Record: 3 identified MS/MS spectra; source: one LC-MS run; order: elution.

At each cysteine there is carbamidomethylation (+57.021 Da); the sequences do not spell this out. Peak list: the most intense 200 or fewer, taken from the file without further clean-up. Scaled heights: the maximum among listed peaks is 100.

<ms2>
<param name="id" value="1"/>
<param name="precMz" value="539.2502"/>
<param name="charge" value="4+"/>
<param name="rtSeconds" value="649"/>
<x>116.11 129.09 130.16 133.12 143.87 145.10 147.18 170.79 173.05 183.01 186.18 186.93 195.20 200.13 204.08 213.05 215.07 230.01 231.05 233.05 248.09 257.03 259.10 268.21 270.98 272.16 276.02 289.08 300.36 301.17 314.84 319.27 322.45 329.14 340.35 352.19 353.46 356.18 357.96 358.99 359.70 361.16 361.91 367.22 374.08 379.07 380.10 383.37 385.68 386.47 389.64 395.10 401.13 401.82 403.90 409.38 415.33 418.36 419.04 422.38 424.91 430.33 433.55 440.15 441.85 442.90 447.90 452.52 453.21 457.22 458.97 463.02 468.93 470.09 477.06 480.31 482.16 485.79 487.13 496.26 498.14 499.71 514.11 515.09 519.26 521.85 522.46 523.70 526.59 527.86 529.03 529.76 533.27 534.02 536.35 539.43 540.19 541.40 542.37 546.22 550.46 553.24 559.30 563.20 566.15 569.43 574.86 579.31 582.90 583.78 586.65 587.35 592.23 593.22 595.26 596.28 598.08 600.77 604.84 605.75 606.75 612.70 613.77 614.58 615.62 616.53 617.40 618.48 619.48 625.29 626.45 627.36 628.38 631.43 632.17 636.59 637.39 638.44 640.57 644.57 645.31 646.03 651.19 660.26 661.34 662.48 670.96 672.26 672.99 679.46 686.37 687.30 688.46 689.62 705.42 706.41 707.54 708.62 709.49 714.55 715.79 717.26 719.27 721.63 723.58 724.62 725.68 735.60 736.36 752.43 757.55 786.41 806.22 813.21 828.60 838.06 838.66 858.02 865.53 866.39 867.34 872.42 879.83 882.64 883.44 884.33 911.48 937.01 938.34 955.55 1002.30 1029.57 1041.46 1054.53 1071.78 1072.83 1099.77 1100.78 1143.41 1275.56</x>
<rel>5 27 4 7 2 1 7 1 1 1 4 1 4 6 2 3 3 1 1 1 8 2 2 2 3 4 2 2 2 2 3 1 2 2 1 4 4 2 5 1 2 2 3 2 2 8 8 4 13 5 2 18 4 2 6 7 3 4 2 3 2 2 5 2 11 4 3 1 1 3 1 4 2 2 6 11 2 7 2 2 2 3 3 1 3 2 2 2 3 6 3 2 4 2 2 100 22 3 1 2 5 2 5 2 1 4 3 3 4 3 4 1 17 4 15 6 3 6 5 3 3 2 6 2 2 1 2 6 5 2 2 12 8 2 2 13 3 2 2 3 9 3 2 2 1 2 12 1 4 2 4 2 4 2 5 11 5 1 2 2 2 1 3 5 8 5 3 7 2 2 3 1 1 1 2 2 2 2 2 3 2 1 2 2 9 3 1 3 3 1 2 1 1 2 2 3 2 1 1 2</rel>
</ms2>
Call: AKEQEKAGQETACQDTMTK
Conf.: 99%
Peak assignments: 129.09 [y1-H2O] | 595.26 [y5] | 636.59 [b12^2+ or b17^3+] | 627.36 [b12-H2O^2+] | 480.31 [y4] | 883.44 [y7] | 723.58 [y6] | 248.09 [y2] | 379.07 [y3] | 485.79 [b9^2+] | 147.18 [y1] | 600.77 [b11^2+] | 596.28 [y5 isotope] | 200.13 [b2] | 550.46 [b10^2+] | 357.96 [b6^2+] | 705.42 [y6-H2O] | 884.33 [y7 isotope] | 457.22 [b4] | 838.06 [b15^2+] | 714.55 [b6] | 329.14 [b3]

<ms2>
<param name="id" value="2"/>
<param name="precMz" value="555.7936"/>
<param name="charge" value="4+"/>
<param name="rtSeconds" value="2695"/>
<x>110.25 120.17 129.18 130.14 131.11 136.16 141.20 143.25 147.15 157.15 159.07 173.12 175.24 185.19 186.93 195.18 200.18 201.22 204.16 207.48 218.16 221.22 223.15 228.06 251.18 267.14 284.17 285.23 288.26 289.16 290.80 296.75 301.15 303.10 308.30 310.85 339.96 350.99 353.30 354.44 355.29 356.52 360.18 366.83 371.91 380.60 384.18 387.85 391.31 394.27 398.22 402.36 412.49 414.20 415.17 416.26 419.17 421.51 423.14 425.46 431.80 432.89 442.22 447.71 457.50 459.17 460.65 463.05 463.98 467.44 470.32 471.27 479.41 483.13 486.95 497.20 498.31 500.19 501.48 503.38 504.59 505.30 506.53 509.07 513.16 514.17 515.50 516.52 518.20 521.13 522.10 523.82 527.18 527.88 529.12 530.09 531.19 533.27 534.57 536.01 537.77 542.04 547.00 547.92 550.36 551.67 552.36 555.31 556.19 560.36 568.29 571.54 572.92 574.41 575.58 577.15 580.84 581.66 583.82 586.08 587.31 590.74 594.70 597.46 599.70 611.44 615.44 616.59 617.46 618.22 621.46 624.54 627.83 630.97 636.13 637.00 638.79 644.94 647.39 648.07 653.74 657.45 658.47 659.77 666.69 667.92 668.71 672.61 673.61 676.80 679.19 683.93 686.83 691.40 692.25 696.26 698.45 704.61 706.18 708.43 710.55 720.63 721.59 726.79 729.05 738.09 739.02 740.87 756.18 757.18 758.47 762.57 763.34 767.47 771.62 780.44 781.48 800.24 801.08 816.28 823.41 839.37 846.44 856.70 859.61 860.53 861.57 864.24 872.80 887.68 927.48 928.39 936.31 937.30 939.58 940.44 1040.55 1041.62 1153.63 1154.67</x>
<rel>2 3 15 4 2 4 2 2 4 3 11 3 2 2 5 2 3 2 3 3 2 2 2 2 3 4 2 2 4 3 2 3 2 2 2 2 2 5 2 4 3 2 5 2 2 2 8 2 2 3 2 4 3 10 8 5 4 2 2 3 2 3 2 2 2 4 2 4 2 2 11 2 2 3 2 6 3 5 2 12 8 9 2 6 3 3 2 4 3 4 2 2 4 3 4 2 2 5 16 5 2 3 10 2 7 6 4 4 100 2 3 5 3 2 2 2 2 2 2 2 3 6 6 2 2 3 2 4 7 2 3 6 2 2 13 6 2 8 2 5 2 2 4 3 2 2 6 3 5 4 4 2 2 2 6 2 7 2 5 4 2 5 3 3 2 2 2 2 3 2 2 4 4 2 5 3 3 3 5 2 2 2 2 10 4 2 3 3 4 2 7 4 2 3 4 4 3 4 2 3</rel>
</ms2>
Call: DAQGHLSAFLLKGDAQAHAAAK
Conf.: 99%
Peak assignments: 534.57 [y11^2+] | 129.18 [y1-H2O] | 636.13 [y19^3+] | 503.38 [b15-NH3^3+ or b15-H2O^3+] | 159.07 [a2] | 856.70 [y17^2+] | 644.94 [b19^3+] | 927.48 [b9] | 550.36 [y6-H2O] | 590.74 [y12^2+] | 497.20 [y5] | 360.18 [y4] | 571.54 [y17^3+] | 939.58 [y10] | 928.39 [b9 isotope] | 147.15 [y1] | 120.17 [immonium F] | 568.29 [y6] | 780.44 [b8] | 1040.55 [b10] | 498.31 [y5 isotope] | 696.26 [y7] | 767.47 [y8] | 218.16 [y2] | 1153.63 [b11] | 647.39 [y13^2+]

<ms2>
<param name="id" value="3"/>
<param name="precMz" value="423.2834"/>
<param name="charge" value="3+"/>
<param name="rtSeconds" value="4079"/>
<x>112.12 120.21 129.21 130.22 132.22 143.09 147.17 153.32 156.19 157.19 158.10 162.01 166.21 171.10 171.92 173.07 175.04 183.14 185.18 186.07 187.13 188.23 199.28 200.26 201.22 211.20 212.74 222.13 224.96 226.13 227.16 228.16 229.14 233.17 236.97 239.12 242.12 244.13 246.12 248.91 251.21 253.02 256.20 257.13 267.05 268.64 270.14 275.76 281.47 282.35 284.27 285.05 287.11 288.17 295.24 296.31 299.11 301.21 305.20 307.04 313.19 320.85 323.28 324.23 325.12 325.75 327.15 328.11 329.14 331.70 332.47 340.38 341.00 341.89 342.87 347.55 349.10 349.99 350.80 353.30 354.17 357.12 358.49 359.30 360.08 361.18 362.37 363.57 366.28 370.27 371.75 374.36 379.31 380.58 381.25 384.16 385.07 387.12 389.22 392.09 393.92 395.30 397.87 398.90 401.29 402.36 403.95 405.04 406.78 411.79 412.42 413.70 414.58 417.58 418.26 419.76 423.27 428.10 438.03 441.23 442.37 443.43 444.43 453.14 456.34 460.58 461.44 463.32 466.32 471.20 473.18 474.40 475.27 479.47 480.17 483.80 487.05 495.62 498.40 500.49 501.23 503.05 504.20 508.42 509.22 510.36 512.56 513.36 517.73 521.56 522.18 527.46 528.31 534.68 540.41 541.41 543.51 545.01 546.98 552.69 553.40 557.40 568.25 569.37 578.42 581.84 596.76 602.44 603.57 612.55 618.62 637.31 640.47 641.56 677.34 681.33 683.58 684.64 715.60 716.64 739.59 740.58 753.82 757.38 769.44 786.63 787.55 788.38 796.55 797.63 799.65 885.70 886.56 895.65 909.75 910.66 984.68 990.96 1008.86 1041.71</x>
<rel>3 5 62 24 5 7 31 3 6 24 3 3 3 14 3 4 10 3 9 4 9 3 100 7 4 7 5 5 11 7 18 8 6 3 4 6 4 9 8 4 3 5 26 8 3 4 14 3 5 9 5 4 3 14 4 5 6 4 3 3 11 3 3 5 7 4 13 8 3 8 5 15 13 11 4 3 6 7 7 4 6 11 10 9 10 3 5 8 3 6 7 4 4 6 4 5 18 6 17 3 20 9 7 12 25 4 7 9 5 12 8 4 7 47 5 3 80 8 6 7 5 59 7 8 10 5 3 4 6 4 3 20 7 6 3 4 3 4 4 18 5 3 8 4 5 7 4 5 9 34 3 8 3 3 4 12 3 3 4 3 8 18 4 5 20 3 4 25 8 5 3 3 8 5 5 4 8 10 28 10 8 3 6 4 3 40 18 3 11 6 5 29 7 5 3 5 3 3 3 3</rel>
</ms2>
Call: LLGVVALKDIVK
Conf.: 99%
Peak assignments: 199.28 [a2] | 129.21 [y1-H2O] | 443.43 [y8^2+] | 417.58 [p-H2O^3+] | 786.63 [y7] | 521.56 [y10^2+] | 147.17 [y1] | 885.70 [y8] | 715.60 [y6] | 256.20 [a3] | 602.44 [y5] | 393.92 [y7^2+] | 474.40 [y4] | 787.55 [y7 isotope] | 456.34 [y4-H2O] | 716.64 [y6 isotope] | 358.49 [y6^2+] | 603.57 [y5 isotope] | 886.56 [y8 isotope] | 475.27 [y4 isotope] | 284.27 [b3] | 909.75 [b9] | 1041.71 [y10]

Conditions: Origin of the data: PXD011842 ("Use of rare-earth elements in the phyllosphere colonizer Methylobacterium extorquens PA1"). The sample was taken from Methylorubrum extorquens PA1. Experimental condition: strain: PA1; material: bacterial cells; setting: in planta (Arabidopsis thaliana phyllosphere). The proteins had been digested by trypsin. Instrument: Orbitrap Fusion, HCD. The fragment scans are low resolution (about ±0.5 m/z).